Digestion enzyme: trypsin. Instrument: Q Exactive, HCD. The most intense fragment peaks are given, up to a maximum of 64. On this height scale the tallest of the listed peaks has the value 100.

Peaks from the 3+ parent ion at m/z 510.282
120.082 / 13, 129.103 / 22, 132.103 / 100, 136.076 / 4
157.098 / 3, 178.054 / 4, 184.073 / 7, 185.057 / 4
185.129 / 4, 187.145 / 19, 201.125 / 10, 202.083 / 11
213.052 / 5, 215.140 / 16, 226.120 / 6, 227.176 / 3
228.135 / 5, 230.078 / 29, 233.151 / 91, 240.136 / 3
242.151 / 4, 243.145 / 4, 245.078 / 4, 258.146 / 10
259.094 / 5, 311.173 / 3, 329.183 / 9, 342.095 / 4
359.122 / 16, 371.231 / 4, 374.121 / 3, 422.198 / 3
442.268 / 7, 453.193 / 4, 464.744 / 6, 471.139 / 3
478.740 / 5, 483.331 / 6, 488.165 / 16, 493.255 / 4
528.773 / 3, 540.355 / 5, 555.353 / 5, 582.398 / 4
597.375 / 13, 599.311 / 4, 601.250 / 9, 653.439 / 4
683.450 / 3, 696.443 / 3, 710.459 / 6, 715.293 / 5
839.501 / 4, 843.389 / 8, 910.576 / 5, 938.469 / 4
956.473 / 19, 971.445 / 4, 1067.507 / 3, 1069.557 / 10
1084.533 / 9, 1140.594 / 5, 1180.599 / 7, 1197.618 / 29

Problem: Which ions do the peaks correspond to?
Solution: y1 +I (132.103) | y2 +T (233.151) | b2 +ND (230.078) | b3 +E (359.122) | b4 +E (488.165) | b5 +L (601.250) | b6 +N (715.293) | b7 +K (843.389) | b7²⁺ (422.198) | b8 +L (956.473) | b8²⁺ (478.740) | b9 +L (1069.557) | y2-H2O (215.140) | y5-H2O (442.268) | y6-H2O (555.353) | y9-H2O (910.576) | b2-NH3 (213.052) | b3-NH3 (342.095) | b4-NH3 (471.139) | b8-H2O (938.469) | a2 (202.083) | LL internal (227.176) | LN internal (228.135) | NK internal (243.145) | DE internal (245.078) | EE internal (259.094) | GGIT internal (329.183) | DEE internal (374.121)

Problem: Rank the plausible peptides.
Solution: NDEELNKLLGGITI
Posterior probability: 99%

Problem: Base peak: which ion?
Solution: Peak at m/z 132.103, assigned y1: the last residue (I), charge 1+.

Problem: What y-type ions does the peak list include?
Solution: y1 and y2.